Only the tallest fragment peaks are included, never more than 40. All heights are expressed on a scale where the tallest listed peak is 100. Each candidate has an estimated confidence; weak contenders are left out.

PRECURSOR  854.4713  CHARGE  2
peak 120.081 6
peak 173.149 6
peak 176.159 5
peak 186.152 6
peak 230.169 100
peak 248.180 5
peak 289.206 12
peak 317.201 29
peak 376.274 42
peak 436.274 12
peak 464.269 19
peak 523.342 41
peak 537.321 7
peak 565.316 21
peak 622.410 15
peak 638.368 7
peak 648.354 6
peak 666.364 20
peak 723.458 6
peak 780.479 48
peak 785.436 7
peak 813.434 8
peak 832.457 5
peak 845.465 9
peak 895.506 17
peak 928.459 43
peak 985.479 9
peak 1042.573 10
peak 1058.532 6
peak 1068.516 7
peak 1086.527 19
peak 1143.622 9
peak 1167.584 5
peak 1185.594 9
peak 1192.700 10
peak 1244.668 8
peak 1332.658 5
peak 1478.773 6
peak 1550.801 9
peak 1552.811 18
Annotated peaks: [(120.081, "immonium F"), (230.169, "cleaved tag"), (289.206, "a1"), (317.201, "b1"), (376.274, "y1"), (436.274, "a2"), (464.269, "b2"), (523.342, "y2"), (537.321, "a3"), (565.316, "b3"), (622.410, "y3"), (638.368, "a4"), (648.354, "b4-H2O"), (666.364, "b4"), (723.458, "y4"), (780.479, "y5"), (785.436, "a5"), (813.434, "b5"), (845.465, "prec-H2O^2"), (895.506, "y6"), (928.459, "b6"), (985.479, "b7"), (1042.573, "y7"), (1058.532, "a8"), (1068.516, "b8-H2O"), (1086.527, "b8"), (1143.622, "y8"), (1167.584, "b9-H2O"), (1185.594, "b9"), (1244.668, "y9"), (1332.658, "b10")]
Possible peptides: {"(tmt)-SFTTFDGTVFK(tmt)": "99%"}
Monoisotopic mass: 1706.9285 Da; Explained intensity: 89%; Protein: Hemolectin (Hml, Q9U5D0); Protein positions: 2709-2719; Taxon: Drosophila melanogaster; Order taken from the database: none

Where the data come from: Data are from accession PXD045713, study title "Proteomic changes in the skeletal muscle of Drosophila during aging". organism=Drosophila melanogaster. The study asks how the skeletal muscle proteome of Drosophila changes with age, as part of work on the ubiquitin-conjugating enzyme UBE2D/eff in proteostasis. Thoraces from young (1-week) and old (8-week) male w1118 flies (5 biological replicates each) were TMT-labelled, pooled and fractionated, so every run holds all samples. Sample details: run type: fraction series; strain: w1118; material: thorax (skeletal muscle), male; mixed conditions: age 1 week and 8 weeks; fraction: 4. Proteins were subjected to digestion with trypsin. Note that the data were acquired on Orbitrap Fusion with HCD fragmentation.